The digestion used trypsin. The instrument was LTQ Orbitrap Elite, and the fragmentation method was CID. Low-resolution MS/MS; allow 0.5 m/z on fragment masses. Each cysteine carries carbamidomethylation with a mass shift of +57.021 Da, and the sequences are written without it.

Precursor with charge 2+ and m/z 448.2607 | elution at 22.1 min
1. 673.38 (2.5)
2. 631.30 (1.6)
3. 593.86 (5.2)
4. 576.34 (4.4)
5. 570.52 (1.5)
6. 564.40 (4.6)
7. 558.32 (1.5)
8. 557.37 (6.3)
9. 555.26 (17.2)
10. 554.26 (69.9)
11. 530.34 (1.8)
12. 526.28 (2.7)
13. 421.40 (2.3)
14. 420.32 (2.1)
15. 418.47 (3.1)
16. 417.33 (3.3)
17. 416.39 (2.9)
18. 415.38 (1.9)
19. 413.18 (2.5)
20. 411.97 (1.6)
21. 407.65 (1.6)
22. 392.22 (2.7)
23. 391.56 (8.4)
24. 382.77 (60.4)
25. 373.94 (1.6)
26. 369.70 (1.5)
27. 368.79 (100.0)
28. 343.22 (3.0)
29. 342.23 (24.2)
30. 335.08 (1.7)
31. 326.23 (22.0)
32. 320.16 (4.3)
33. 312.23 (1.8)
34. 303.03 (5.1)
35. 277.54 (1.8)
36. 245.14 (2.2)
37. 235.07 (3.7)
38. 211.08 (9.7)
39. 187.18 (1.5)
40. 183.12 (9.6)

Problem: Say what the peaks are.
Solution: 554.26 -> b4 | 382.77 -> b6++ | 342.23 -> y3 | 326.23 -> b5++ | 555.26 -> b4 isotope | 576.34 -> y5 | 320.16 -> b2 | 417.33 -> b3 | 526.28 -> a4 | 245.14 -> y2

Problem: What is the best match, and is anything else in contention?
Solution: YRPHPLL
Certainty: secure
Other candidates: n/a

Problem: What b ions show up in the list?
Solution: b2, b3, b4, b5 and b6.

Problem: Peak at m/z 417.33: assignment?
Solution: Peak at m/z 417.33, assigned b3: the first 3 residues (YRP), charge 1+.

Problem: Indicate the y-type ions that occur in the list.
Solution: y2, y3 and y5.